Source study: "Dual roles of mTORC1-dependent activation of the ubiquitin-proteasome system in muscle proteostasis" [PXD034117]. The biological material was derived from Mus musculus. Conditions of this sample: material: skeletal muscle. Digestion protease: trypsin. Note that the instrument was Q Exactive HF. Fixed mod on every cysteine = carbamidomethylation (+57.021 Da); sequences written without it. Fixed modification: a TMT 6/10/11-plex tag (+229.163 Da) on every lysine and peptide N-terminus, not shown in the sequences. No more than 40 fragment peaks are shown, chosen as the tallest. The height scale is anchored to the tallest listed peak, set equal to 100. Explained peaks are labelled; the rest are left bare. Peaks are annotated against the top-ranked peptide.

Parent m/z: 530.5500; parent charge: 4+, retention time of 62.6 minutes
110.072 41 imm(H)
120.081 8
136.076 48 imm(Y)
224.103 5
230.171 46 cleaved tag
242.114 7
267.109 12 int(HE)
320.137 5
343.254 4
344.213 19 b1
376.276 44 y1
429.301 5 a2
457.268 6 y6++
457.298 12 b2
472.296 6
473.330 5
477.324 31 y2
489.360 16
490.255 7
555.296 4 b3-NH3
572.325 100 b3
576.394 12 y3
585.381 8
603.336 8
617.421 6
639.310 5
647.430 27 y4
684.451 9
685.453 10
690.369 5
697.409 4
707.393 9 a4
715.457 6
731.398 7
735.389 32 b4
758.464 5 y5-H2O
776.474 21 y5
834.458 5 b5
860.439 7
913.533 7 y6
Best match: NLDYVATSIHEAVTK
Assignment confidence: 99%
Other contenders: n/a
Formula: C89[13C]8H157N21[15N]2O29; Calculated monoisotopic mass: 2118.1727 Da; Precursor error: -0.8 ppm; Bonds covered: 11 of 14; Protein: Aspartate aminotransferase, cytoplasmic (Got1, P05201); Species: Mus musculus; Precursor neutral mass: 2118.171 Da